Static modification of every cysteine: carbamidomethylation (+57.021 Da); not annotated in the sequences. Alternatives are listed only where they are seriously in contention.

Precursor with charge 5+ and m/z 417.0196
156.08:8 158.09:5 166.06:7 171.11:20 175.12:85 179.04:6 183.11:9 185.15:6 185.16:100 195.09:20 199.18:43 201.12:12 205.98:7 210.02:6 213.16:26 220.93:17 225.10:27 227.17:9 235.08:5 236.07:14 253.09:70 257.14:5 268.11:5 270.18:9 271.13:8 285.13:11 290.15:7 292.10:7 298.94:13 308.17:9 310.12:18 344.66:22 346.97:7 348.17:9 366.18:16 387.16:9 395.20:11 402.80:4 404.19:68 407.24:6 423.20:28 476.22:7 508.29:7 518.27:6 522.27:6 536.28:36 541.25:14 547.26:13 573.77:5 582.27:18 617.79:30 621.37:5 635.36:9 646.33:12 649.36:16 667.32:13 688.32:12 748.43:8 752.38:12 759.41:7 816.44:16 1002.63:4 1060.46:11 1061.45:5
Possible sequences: {"VLLDHGLVAGFRDFHNDR": "99%"}
Theoretical neutral mass: 2080.0603 Da | Share of listed intensity explained: 71% | Bond coverage: 11 of 17 | Protein match: Ribosomal protein S8 (LtaPh_1808100, A0A640KDX6) | Location: 207-224 | Precursor neutral mass: 2080.062 Da | Stretches of unproven order: V1-L2, L3-H5, G10-D13
Peak assignments:
| m/z | ion |
|---|---|
| 158.09 | y1-NH3 |
| 171.11 | int. GL |
| 175.12 | y1 |
| 185.16 | a2 |
| 195.09 | int. HG |
| 199.18 | int. LL-CO |
| 213.16 | b2 |
| 225.10 | int. DH-CO |
| 227.17 | int. LL |
| 253.09 | int. DH |
| 257.14 | int. FH-CO |
| 270.18 | int. GLV |
| 271.13 | y4++ |
| 285.13 | int. FH |
| 290.15 | y2 |
| 308.17 | int. HGL |
| 310.12 | int. DHG |
| 344.66 | y5++ |
| 366.18 | int. LDH |
| 387.16 | y3-NH3 |
| 404.19 | y3 |
| 407.24 | int. HGLV |
| 423.20 | int. LDHG |
| 476.22 | int. GFRD |
| 541.25 | y4 |
| 582.27 | y9++ |
| 617.79 | y10++ |
| 635.36 | b6 |
| 667.32 | y11++ |
| 688.32 | y5 |
| 748.43 | b7 |
| 752.38 | y13++ |

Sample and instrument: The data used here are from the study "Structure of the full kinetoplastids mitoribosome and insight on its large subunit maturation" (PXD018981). Species in the dataset: Leishmania tarentolae and Trypanosoma cruzi cruzi. Proteins were proteolysed with trypsin. Fragmentation: HCD; instrument: Q Exactive.